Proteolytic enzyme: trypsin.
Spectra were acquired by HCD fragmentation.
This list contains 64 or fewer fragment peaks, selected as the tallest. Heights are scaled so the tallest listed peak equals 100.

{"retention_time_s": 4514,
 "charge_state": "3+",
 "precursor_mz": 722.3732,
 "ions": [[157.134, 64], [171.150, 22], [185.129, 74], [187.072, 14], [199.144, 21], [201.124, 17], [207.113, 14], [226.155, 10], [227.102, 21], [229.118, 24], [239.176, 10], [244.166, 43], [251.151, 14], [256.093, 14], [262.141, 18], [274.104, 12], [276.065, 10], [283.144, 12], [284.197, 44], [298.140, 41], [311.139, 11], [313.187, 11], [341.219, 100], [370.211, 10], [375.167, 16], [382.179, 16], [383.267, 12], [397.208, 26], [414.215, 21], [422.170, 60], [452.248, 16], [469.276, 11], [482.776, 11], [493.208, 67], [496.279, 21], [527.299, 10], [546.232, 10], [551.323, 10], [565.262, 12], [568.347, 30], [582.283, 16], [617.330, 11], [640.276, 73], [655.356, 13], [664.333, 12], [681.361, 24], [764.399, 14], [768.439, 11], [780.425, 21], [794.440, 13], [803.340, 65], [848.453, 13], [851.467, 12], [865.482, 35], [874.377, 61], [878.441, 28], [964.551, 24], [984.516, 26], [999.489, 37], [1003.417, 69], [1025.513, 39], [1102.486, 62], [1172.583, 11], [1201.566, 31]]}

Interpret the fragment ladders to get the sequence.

For precursor m/z 722.3732 and charge 3+: neutral mass 2164.098 Da.

Take water plus a proton (19.018) as the start and read the y series from the C-terminus:
y2 262.141: +243.123 = a mass that would fit D + K, or R + S
y3 422.170: +160.029 = C(+57.02)
y4 493.208: +71.038 = A
y5 640.276: +147.068 = F
y6 803.340: +163.064 = Y
y7 874.377: +71.037 = A
y8 1003.417: +129.040 = E
y9 1102.486: +99.069 = V
y10 1201.566: +99.080 = V
Last y ion to whole peptide (MH+): 963.54 = an unassigned stretch

b ladder from the N-terminus, baseline proton = 1.007:
b2 185.129: +184.122 = a mass that would fit A + L/I
b3 284.197: +99.068 = V
b4 383.267: +99.070 = V
b6 568.347: +185.080 = a mass that would fit A + N, or G + Q
b8 794.440: +226.093 = a mass that would fit E + P
b9 865.482: +71.042 = A
b10 964.551: +99.069 = V

These singly charged ions give only part of the sequence: {184.122}VV{185.080}{226.093}AVVVEAYFAC[Carbamidomethyl]{243.123}.

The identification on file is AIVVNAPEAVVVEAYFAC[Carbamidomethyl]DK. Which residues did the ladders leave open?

The gap of 184.122 is AI, calculated 184.121.
The gap of 185.080 is NA, calculated 185.080.
The gap of 226.093 is PE, calculated 226.095.
The gap of 243.123 is DK, calculated 243.122.
Calculated mass 2164.087 Da; observed 2164.098 Da.

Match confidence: almost certain, 99%
Annotation: {"157.134": "a2", "171.150": "int. VV-CO", "185.129": "b2", "199.144": "int. VV", "201.124": "int. VE-CO", "227.102": "int. PE", "229.118": "int. VE", "262.141": "y2", "276.065": "int. C[Carbamidomethyl]D", "283.144": "int. YF-CO", "284.197": "b3", "298.140": "int. APE", "311.139": "int. YF", "313.187": "int. VVN", "382.179": "int. AYF", "383.267": "b4", "397.208": "int. PEAV", "422.170": "y3", "493.208": "y4", "496.279": "int. PEAVV", "551.323": "b6-NH3", "568.347": "b6", "640.276": "y5", "794.440": "b8", "803.340": "y6", "848.453": "b9-NH3", "865.482": "b9", "874.377": "y7", "964.551": "b10", "1003.417": "y8", "1102.486": "y9", "1201.566": "y10"}
Apparently also in the isolation window: ADSFFNFFEPPK, charge 2, m/z 723.34; its peaks: b2 187.072, y2 244.166, b3 274.104, y3 341.219, y5 617.330, y6 764.399, y7 878.441, y8 1025.513, y9 1172.583